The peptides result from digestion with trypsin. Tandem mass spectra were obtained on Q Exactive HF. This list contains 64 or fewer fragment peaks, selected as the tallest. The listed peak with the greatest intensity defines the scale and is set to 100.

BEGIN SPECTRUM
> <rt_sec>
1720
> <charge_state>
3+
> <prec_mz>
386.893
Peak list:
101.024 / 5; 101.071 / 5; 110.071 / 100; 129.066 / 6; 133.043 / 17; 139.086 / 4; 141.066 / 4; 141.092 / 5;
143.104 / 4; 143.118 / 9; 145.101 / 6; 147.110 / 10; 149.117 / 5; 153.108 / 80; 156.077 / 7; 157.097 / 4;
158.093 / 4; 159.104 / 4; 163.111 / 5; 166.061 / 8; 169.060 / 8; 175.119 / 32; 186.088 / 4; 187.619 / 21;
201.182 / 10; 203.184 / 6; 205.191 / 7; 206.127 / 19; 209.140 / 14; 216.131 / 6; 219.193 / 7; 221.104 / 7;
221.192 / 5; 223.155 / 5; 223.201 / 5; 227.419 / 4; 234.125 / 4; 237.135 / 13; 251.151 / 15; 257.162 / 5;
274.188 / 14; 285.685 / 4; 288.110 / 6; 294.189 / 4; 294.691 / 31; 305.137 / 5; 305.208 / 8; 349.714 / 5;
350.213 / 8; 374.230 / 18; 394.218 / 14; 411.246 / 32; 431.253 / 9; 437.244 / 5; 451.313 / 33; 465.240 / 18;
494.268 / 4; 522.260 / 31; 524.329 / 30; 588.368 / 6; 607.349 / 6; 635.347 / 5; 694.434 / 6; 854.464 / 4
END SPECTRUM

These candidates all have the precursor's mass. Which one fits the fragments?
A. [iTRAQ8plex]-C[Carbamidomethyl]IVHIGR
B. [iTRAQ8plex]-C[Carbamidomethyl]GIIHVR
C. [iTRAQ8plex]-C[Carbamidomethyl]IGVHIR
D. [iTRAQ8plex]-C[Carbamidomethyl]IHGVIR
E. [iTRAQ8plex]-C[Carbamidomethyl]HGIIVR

(B)
Matches among the b and y ions: 3 for A, 9 for B, 5 for C, 3 for D and 4 for E.

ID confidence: very strong, 99%
Ions assigned:
y1 +R	175.119
y2 +V	274.188
y3 +H	411.246
y3^2	206.127
y4 +I	524.329
y6 +GI	694.434
b1 +[iTRAQ8plex]-C[Carbamidomethyl]	465.240
b2 +G	522.260
b3 +I	635.347
y1-NH3	158.093
y2-NH3	257.162
y3-NH3	394.218
a1	437.244
a2	494.268
a3	607.349
internal HV-CO	209.140
internal IH-CO	223.155
internal HV	237.135
internal IH	251.151
imm H	110.071
imm C(cam)	133.043